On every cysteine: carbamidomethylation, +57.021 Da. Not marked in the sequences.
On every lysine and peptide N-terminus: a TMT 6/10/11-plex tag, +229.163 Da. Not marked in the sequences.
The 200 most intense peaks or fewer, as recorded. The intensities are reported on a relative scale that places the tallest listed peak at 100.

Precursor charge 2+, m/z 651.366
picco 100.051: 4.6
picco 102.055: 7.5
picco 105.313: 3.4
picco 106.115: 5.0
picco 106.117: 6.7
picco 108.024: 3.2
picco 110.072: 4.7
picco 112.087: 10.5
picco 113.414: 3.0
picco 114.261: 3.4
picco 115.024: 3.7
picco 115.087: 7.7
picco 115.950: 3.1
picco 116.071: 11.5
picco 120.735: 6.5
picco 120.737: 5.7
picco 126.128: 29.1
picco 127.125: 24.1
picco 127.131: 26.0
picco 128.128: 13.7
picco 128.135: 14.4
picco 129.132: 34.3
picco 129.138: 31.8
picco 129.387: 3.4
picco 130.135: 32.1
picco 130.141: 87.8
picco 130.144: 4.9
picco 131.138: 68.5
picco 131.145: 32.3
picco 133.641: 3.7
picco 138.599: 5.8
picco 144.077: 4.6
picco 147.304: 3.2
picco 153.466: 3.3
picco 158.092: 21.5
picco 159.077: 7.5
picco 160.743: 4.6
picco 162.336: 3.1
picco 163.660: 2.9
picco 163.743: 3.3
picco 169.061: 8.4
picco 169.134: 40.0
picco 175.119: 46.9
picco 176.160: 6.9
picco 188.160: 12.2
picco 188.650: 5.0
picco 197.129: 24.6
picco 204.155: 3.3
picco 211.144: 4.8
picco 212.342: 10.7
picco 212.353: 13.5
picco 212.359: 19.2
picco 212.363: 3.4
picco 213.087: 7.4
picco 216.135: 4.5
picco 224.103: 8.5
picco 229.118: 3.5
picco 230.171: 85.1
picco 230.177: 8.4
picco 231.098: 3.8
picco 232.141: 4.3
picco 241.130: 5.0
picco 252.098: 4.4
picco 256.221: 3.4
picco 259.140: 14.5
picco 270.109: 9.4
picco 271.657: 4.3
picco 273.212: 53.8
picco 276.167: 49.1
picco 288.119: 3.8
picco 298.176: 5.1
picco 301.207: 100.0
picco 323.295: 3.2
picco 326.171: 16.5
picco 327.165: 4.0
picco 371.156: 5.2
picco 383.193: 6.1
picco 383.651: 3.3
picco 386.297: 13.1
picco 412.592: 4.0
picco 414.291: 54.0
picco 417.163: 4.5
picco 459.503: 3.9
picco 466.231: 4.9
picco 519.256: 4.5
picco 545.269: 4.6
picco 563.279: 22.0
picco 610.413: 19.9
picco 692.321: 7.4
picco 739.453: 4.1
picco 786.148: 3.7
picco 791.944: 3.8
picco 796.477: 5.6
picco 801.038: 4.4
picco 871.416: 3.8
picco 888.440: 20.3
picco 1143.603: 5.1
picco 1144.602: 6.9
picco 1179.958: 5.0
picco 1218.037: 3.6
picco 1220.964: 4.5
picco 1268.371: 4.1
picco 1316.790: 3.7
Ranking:
#1 ALPVEGTETR [firm]
Calculated mass: 1300.7190 Da
Intensity explained: 77%
Bonds covered: 7 of 9
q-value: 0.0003
From protein: COP9 signalosome complex subunit 5 (CSN5, Q9XZ58)
Protein's organism: Drosophila melanogaster
Termini: one end was not made by the enzyme
Matched peaks: 102.055 [imm. E], 112.087 [imm. R-NH3], 126.128 [reporter], 127.125 [reporter], 127.131 [reporter], 128.128 [reporter], 128.135 [reporter], 129.132 [reporter], 129.138 [reporter], 130.135 [reporter], 130.141 [reporter], 130.144 [reporter], 131.138 [reporter], 131.145 [reporter], 158.092 [y_1-NH3], 159.077 [int. GT], 169.134 [int. PV-CO], 175.119 [y_1], 197.129 [int. PV], 211.144 [int. LP], 213.087 [int. TE-H2O], 229.118 [int. VE], 230.171 [whole tag], 231.098 [int. TE], 259.140 [y_2-NH3], 270.109 [int. EGT-H2O], 273.212 [a_1], 276.167 [y_2], 288.119 [int. EGT], 301.207 [b_1], 326.171 [int. PVE], 383.193 [int. PVEG], 386.297 [a_2], 414.291 [b_2], 417.163 [int. EGTE], 545.269 [y_5-H2O], 563.279 [y_5], 610.413 [b_4], 692.321 [y_6], 739.453 [b_5], 796.477 [b_6], 871.416 [y_8-NH3], 888.440 [y_8]

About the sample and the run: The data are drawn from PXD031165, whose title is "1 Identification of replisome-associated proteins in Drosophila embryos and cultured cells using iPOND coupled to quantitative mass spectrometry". Organism(s): Drosophila melanogaster. Sample details: material: whole embryos; time: 3-5 h after egg laying (post-MZT); extract: iPOND streptavidin pull-down of EdU-labelled nascent chromatin; multiplexed conditions: EdU pulse and thymidine chase replicates. The digest was prepared with trypsin. Fragmentation method: HCD.